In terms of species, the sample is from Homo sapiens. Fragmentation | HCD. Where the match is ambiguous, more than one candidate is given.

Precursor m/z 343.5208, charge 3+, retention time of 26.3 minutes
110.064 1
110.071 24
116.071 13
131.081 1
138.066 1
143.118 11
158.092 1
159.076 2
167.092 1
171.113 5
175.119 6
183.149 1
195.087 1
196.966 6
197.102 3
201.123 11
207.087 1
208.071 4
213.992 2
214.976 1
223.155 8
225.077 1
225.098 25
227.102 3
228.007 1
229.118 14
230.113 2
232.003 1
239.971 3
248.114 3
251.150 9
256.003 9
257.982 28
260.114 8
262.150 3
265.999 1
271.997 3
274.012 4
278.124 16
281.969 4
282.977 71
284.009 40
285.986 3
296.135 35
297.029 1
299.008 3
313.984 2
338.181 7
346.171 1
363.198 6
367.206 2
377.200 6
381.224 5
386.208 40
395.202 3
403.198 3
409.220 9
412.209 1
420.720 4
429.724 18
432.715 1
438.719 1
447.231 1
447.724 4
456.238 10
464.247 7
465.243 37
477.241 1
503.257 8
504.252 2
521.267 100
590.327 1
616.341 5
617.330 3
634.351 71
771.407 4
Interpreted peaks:
175.119	y1
262.150	y2
363.198	y3
464.247	y4
521.267	y5
634.351	y6
771.407	y7
386.208	y7++
429.724	y8++
465.243	y9++
171.113	b2
395.202	b4
158.092	y1-NH3
346.171	y3-NH3
503.257	y5-H2O
616.341	y6-H2O
617.330	y6-NH3
420.720	y8-H2O++
456.238	y9-H2O++
143.118	a2
367.206	a4
131.081	int. AS-CO
159.076	int. AS
197.102	int. SH-CO
207.087	int. SH-H2O
223.155	int. HL-CO
225.098	int. SH
251.150	int. HL
278.124	int. ASH-H2O
296.135	int. ASH
338.181	int. SHL
409.220	int. ASHL
110.071	imm. H
Rank 1: VASHLGTTSR [0.99]
Molecular formula: C42H73N15O15
Mass error: -0.5 ppm
Explained intensity: 64%
Taxon: Homo sapiens
Observed mass: 1027.541 Da